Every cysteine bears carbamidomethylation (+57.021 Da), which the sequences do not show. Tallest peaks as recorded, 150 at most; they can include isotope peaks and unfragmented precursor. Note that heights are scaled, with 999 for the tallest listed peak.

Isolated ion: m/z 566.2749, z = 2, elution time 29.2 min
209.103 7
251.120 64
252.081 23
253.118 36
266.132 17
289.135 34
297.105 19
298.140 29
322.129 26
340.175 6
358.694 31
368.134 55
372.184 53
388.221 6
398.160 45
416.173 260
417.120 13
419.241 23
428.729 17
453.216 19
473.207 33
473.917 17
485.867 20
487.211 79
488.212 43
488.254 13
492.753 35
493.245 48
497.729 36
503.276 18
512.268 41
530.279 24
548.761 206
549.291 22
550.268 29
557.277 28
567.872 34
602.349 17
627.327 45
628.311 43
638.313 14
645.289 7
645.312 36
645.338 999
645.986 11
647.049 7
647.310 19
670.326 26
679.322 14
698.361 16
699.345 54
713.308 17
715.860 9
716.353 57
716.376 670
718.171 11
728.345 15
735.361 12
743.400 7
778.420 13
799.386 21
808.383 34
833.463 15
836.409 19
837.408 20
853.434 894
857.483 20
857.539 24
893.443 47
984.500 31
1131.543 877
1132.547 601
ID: FMHAPELMR
Reliability: 0.99
Modified residues: none
Formula: C50H78N14O12S2
Mass error: -1.1 ppm
Share of listed intensity explained: 79%
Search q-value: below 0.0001
From protein: UDP-N-acetylglucosamine 1-carboxyvinyltransferase (murA, B8GZB1)
Taxon: Caulobacter vibrioides
Order taken from the database: F1-M2, P5-E6, L7-R9
Fragment assignments: 209.10 internal HA | 251.12 a2 | 266.13 y4-17^2+ | 289.14 y2-17 | 298.14 internal APE | 358.69 y6^2+ | 398.16 b3-18 | 416.17 b3 | 419.24 y3 | 487.21 b4 | 488.21 b4 isotope | 530.28 y4-18 | 627.33 y5-18 | 628.31 y5-17 | 645.34 y5 | 698.36 y6-18 | 699.35 y6-17 | 713.31 b6 | 716.38 y6 | 808.38 b7-18 | 836.41 y7-17 | 837.41 y7-17 isotope | 853.43 y7 | 1131.54 prec | 1132.55 prec isotope

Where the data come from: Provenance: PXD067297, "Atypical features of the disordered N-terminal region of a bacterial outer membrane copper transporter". Species: Caulobacter vibrioides NA1000. Sample conditions: strain: NA1000; medium: PYE. The digesting enzyme was trypsin. Instrument: timsTOF Pro.